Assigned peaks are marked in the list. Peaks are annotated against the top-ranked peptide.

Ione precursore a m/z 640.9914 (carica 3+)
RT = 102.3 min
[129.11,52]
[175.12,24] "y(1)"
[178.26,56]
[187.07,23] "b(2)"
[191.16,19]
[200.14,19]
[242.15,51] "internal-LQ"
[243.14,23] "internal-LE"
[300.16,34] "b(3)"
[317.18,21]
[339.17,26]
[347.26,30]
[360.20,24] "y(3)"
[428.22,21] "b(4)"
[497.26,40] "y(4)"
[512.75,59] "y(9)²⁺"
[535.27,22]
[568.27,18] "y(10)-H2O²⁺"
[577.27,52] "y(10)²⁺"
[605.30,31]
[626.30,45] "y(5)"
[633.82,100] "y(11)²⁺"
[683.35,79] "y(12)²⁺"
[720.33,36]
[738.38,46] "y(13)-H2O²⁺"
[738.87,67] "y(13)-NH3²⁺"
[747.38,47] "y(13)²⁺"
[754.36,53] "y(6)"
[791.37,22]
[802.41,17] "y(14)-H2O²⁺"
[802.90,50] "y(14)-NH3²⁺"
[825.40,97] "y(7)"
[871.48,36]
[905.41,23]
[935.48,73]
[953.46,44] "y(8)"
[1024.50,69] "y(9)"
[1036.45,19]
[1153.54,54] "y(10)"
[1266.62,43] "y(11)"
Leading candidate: ADLQQVLEAQAQEHNAR
Match confidence: 0.99
Mods: none
Monoisotopic mass: 1919.9450 Da
Error: +3.9 ppm
Explained intensity: 71%
Bond coverage: 14 of 16
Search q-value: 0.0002
Organism: Rhizobium etli
Order not fixed by the main ion series: A1-D2, N15-A16

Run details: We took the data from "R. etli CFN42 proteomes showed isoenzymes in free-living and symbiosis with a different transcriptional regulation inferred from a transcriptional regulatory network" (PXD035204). Sample organism: Rhizobium etli CFN 42. Experimental condition: strain: CFN42; material: bacteroids from root nodules; setting: symbiosis with Phaseolus vulgaris; time: 18 days post-inoculation. Protein cleavage by trypsin. The measurements used LTQ as the mass spectrometer and HCD for fragmentation.